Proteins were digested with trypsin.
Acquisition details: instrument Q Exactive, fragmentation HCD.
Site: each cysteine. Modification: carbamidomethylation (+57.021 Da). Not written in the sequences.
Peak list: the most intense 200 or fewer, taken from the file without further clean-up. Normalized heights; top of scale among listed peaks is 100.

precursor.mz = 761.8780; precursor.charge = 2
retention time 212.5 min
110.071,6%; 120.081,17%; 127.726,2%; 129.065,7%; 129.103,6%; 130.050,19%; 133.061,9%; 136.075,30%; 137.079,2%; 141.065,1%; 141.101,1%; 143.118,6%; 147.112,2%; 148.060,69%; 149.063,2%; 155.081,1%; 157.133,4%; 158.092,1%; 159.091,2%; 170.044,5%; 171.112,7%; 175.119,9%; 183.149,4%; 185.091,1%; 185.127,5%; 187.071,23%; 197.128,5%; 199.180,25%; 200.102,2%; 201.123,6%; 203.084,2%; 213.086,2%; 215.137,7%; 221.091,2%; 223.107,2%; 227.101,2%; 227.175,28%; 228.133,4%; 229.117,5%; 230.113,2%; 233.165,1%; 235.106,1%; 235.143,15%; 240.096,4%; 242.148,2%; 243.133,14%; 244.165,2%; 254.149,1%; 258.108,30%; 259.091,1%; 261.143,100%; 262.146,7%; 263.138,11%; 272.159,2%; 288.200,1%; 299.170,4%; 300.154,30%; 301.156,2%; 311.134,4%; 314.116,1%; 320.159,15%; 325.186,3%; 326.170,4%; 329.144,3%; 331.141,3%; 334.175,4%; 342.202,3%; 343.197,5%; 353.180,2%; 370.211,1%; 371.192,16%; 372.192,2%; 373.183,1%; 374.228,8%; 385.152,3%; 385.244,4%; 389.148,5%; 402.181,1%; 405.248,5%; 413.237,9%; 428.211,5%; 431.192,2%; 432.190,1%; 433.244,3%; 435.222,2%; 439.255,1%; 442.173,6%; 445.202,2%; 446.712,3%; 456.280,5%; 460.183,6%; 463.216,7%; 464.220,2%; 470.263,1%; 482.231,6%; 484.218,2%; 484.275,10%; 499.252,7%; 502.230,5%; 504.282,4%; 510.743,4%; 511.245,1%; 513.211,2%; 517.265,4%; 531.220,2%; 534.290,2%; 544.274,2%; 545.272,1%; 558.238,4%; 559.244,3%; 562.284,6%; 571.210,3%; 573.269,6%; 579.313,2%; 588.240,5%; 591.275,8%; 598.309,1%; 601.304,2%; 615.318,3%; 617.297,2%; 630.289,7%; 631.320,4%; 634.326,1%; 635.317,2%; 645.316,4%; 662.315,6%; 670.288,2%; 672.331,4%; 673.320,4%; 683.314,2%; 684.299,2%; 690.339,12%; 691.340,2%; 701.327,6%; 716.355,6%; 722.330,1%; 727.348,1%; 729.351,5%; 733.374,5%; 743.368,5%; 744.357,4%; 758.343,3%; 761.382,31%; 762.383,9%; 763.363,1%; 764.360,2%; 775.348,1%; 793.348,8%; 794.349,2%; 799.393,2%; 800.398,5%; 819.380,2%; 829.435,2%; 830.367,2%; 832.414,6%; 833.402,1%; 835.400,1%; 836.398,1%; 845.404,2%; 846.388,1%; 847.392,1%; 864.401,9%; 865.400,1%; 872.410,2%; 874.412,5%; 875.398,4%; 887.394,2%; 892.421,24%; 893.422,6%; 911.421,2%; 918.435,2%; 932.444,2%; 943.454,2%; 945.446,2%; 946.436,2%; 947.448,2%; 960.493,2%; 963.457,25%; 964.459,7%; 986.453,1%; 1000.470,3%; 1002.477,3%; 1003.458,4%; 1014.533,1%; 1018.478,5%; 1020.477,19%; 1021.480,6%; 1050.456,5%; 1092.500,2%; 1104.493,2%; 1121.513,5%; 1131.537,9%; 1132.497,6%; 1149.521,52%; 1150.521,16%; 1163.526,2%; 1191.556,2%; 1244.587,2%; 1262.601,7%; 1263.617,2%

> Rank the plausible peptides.
1. VYGLEQAMAGELLE, 0.99

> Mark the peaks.
internal AG 129.065, y1-H2O 130.050, imm Y 136.075, imm Y M+1 137.079, internal GL-CO 143.118, y1 148.060, y1 M+1 149.063, internal GL 171.112, internal GE 187.071, internal LL-CO 199.180, internal QA 200.102, internal AM 203.084, internal YG 221.091, internal LL 227.175, internal EQ-CO 230.113, a2 235.143, internal EQ-H2O 240.096, y2-H2O 243.133, internal EQ 258.108, y2 261.143, y2 M+1 262.146, b2 263.138, internal GLE 300.154, internal GLE M+1 301.156, internal EQA-H2O 311.134, b3 320.159, internal EQA 329.144, internal QAM 331.141, internal YGL 334.175, internal LEQ-H2O 353.180, internal LEQ 371.192, internal LEQ M+1 372.192, y3 374.228, internal MAGE 389.148, internal QAMA 402.181, a4 405.248, internal GELL 413.237, internal GLEQ 428.211, b4 433.244, internal EQAM 460.183, internal YGLE 463.216, internal YGLE M+1 464.220, a5 534.290, b5-H2O 544.274, b5 562.284, b6-H2O 672.331, b6-NH3 673.320, b6 690.339, b6 M+1 691.340, b7-H2O 743.368, b7-NH3 744.357, y8 833.402, b8-H2O 874.412, b8-NH3 875.398, b8 892.421, b8 M+1 893.422, y9-H2O 943.454, b9-H2O 945.446, b9-NH3 946.436, b9 963.457, b9 M+1 964.459, b10-NH3 1003.458, b10 1020.477, b10 M+1 1021.480, b11-NH3 1132.497, b11 1149.521, b11 M+1 1150.521, b12-H2O 1244.587, b12 1262.601

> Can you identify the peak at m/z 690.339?
You are looking at b6 at m/z 690.339, which corresponds to the first 6 residues (VYGLEQ), charge 1+.